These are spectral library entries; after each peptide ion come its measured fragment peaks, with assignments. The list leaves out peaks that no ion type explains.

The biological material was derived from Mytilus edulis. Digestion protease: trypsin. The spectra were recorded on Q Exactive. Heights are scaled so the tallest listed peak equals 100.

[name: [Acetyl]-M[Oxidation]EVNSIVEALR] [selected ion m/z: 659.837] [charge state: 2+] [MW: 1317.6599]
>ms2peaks
102.055=2 imm. E
158.092=2 y1-NH3
162.058=8 a1
173.128=2 internal-SI-CO
175.119=19 y1
183.113=19 internal-SI-H2O
190.053=100 b1
201.123=16 internal-SI
202.082=2 internal-NS
211.107=5 internal-EV-H2O
229.118=5 internal-EV
255.097=16 b2-CH4SO
271.176=2 y2-NH3
288.202=4 y2
297.155=2 internal-NSI-H2O
300.153=2 internal-VEA
315.165=5 internal-NSI
319.095=36 b2
325.150=2 internal-EVN-H2O
343.161=2 internal-EVN
354.165=4 b3-CH4SO
359.240=16 y3
390.169=8 a3
418.163=13 b3
470.271=2 y4-H2O
488.284=15 y4
587.350=37 y5
601.228=3 b5-H2O
619.237=5 b5
700.432=16 y6
787.465=29 y7
883.496=4 y8-H2O
884.482=14 y8-NH3
901.508=84 y8
1000.577=22 y9
1129.618=41 y10
Confidence: 99%

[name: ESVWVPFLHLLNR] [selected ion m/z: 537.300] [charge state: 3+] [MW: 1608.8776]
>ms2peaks
120.080=15 imm. F
159.091=68 imm. W
189.087=4 a2
199.070=9 b2-H2O
217.081=8 b2
217.133=39 internal-PF-CO
223.154=4 internal-LH-CO
245.128=38 internal-PF
251.147=7 internal-LH
258.160=37 internal-VW-CO
286.154=23 internal-VW
298.138=5 b3-H2O
326.697=29 y5++
358.210=15 internal-PFL
383.239=9 y6++
402.243=21 y3
456.772=20 y7++
484.216=18 b4-H2O
495.268=7 internal-PFLH
505.300=100 y8++
515.329=56 y4
554.835=17 y9++
652.387=65 y5
765.467=57 y6
912.541=34 y7
1009.590=84 y8
1108.658=5 y9
Confidence: 99%

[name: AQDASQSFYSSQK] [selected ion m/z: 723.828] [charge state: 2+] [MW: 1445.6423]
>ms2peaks
101.071=17 imm. Q
129.102=64 y1-H2O
130.086=32 y1-NH3
136.075=30 imm. Y
147.113=43 y1
159.076=13 internal-AS
183.076=66 b2-NH3
187.071=19 internal-DA
200.102=100 b2
216.097=32 internal-SQ
244.092=32 internal-QD
258.145=21 y2-NH3
275.171=11 y2
298.103=37 b3-NH3
315.129=99 b3
362.202=40 y3
386.166=12 b4
449.235=77 y4
612.295=61 y5
759.365=43 y6
846.398=68 y7
957.425=23 y8-NH3
974.450=27 y8
1044.455=12 y9-NH3
1061.487=69 y9
1132.531=31 y10
1229.530=13 y11-H2O
1230.526=16 y11-NH3
1247.552=81 y11
Confidence: 99%

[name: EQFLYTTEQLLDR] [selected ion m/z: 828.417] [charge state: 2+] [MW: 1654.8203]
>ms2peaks
120.080=46 imm. F
136.075=11 imm. Y
157.109=2 y1-H2O
175.118=25 y1
230.111=2 a2
240.096=40 b2-H2O
241.080=8 b2-NH3
258.107=38 b2
265.117=3 internal-YT
277.153=2 internal-LY
290.144=3 y2
387.164=41 b3-H2O
403.228=4 y3
405.174=20 b3
500.247=3 b4-H2O
516.310=8 y4
644.369=14 y5
773.411=12 y6
874.456=33 y7
975.504=96 y8
1120.556=9 y9-H2O
1138.569=100 y9
1251.653=38 y10
1398.723=38 y11
Confidence: 99%

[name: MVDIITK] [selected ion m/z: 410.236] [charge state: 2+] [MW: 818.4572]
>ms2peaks
72.081=32 imm. V
74.060=9 imm. T
84.081=20 imm. K-NH3
86.097=100 imm. L/I
104.053=70 imm. M
129.102=26 y1-H2O
130.086=12 y1-NH3
147.113=19 y1
187.107=6 internal-VD-CO
199.180=7 internal-II-CO
201.123=14 internal-DI-CO
203.121=73 a2
215.102=3 internal-VD
215.138=7 internal-IT
227.175=2 internal-II
229.117=14 internal-DI
230.149=6 y2-H2O
231.115=5 b2
248.160=41 y2
328.187=11 internal-VDI
328.222=1 internal-IIT
342.202=6 internal-DII
343.236=1 y3-H2O
346.144=4 b3
361.244=14 y3
443.249=3 internal-DIIT
474.329=9 y4
589.355=26 y5
688.423=16 y6
Confidence: 98%